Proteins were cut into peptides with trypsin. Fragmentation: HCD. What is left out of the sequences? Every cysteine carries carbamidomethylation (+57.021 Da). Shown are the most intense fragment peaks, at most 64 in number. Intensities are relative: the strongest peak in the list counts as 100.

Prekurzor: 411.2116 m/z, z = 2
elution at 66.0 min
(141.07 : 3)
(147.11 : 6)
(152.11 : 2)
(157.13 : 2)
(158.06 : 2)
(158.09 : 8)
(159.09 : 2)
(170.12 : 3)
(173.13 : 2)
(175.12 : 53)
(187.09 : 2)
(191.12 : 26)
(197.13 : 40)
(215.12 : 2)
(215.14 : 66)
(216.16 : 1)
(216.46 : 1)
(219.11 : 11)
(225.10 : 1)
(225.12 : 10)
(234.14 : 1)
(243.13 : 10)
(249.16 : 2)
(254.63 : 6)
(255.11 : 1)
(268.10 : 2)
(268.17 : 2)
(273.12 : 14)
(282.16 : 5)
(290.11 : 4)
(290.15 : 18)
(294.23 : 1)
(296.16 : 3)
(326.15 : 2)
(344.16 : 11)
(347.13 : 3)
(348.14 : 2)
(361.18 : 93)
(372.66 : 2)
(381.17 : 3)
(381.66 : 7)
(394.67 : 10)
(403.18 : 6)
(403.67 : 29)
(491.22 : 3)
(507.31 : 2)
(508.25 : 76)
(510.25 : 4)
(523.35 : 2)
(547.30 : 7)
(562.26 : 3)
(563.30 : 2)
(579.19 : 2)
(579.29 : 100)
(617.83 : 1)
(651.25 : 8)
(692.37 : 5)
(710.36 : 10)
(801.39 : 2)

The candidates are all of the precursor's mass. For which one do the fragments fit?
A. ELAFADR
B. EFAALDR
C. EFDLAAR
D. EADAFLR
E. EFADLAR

A

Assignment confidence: near certain
Peak annotations: [(579.29, "y_5"), (361.18, "y_3"), (508.25, "y_4"), (215.14, "a_2"), (175.12, "y_1"), (191.12, "AF-CO internal"), (290.15, "y_2"), (273.12, "y_2-NH3"), (344.16, "y_3-NH3"), (219.11, "AF internal"), (225.12, "b_2-H2O"), (243.13, "b_2"), (158.09, "y_1-NH3"), (254.63, "y_4²⁺"), (692.37, "y_6"), (491.22, "y_4-NH3"), (296.16, "b_3-H2O"), (562.26, "y_5-NH3")]